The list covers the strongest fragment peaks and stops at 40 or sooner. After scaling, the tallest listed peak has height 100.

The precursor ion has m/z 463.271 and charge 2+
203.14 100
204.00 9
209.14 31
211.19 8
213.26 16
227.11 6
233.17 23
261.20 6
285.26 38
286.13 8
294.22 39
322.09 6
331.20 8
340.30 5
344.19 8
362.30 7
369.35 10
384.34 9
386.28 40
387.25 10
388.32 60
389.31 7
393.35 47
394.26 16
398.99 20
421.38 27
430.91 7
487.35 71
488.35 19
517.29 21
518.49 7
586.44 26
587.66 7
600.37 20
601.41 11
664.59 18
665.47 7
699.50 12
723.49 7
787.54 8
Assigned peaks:
203.14 → y2+
209.14 → b2-H2O+
227.11 → b2+
322.09 → b3-H2O+
331.20 → y3+
340.30 → b3+
362.30 → b7++
388.32 → y4+
389.31 → y4+ iso1
398.99 → y8++
421.38 → b4-H2O+
487.35 → y5+
488.35 → y5+ iso1
586.44 → y6+
699.50 → y7+
723.49 → b7+
Putative IDs:
1) EPLVVGKPS [0.50]
2) EPIVVGKPS [0.50]
These differ only by I and L, which have the same mass.
Observed mass: 924.527 Da

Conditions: The sample was sourced from Arabidopsis thaliana. Sample details: genotype: DCS4 overexpression (Flag tag); treatment: immunoprecipitation bait DCS4 (Flag tag). enzyme=trypsin. Instrument = Orbitrap Fusion; fragmentation = HCD. Fragment masses are of low resolution, good to about 0.5 m/z.